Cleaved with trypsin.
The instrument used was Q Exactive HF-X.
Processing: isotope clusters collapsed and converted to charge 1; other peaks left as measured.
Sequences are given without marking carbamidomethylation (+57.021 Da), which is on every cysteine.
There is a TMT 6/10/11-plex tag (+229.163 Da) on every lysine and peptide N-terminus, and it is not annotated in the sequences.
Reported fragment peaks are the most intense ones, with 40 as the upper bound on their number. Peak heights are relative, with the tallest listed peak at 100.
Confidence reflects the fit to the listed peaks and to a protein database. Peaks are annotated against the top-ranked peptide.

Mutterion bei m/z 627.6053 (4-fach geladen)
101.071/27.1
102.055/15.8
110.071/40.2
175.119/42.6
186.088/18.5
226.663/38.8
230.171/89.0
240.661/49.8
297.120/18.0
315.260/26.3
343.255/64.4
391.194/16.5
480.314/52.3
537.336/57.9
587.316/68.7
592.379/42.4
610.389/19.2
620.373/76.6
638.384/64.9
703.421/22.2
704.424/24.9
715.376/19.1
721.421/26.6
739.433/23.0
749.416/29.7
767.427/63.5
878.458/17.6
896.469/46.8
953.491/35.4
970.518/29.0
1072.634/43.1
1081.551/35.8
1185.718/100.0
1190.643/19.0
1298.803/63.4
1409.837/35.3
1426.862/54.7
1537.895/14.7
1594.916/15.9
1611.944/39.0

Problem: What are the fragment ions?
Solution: 175.119: y(1) +R, 391.194: y(3) +SE, 587.316: y(5) +PV, 715.376: y(6) +Q, 1072.634: y(7) +K, 1185.718: y(8) +L, 1298.803: y(9) +I, 1426.862: y(10) +Q, 1611.944: y(12) +GQ, 343.255: b(1) +I, 480.314: b(2) +H, 240.661: b(2)²⁺, 537.336: b(3) +G, 638.384: b(4) +T, 767.427: b(5) +E, 896.469: b(6) +E, 953.491: b(7) +G, 1081.551: b(8) +Q, 1409.837: y(10)-NH3, 1537.895: y(11)-NH3, 1594.916: y(12)-NH3, 620.373: b(4)-H2O, 749.416: b(5)-H2O, 878.458: b(6)-H2O, 315.260: a(1), 610.389: a(4), 739.433: a(5), 186.088: GQ internal, 101.071: imm(Q), 102.055: imm(E), 110.071: imm(H), 230.171: whole tag

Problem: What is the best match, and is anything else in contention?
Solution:
#1 IHGTEEGQQILKQPVSER (firm)

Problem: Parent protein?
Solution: Nuclear mitotic apparatus protein 1 (NUMA1, Q14980), residues 43 to 60.

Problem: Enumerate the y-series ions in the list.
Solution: y1, y3, y5, y6, y7, y8, y9, y10 and y12.

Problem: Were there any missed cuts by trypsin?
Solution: Total missed: 1 (after K12).

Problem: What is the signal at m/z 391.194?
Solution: m/z 391.194: y(3), the last 3 residues (SER), charge 1+.